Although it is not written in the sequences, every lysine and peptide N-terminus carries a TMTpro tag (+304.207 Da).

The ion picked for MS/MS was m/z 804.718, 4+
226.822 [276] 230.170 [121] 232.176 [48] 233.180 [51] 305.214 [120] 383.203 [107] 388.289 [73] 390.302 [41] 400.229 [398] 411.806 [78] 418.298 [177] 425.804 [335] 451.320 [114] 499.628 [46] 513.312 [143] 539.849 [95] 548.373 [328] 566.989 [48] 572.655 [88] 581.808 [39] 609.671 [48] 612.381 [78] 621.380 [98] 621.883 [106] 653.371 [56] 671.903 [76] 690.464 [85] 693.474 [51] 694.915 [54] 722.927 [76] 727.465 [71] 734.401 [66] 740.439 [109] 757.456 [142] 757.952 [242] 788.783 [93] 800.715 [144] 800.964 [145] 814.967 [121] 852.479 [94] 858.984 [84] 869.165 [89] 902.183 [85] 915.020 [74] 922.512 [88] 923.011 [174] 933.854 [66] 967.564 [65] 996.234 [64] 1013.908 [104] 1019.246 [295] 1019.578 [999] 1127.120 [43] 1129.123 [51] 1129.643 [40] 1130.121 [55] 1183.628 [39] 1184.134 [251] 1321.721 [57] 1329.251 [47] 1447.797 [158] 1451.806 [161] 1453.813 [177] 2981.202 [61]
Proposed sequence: LKPMYFQADKNNLQVLPQR, probability 99%
PTMs: only the fixed ones
Calculated monoisotopic mass: 3214.8470 Da
Backbone bonds with an ion: 12 of 18
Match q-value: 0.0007
Source protein: Uncharacterized protein (Bd2391, Q6MKJ7)
Organism: Bdellovibrio bacteriovorus
Neutral mass: 3214.843 Da
Explained peaks: cleaved tag 305.21 | y3-NH3 383.20 | a1 390.30 | y3 400.23 | b1 418.30 | b2++ 425.80 | y4 513.31 | b4++ 539.85 | y5 612.38 | b5++ 621.38 | b5++ 13C 621.88 | b6++ 694.92 | y6 740.44 | y10++ 757.46 | y10++ 13C 757.95 | y11++ 814.97 | y8 967.56 | y17++ 1183.63

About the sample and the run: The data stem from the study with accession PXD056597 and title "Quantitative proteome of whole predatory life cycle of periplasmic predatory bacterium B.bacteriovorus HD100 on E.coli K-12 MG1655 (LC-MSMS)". The sample originates from Bdellovibrio bacteriovorus HD100. The sample was digested using trypsin. MS used: Orbitrap Fusion Lumos.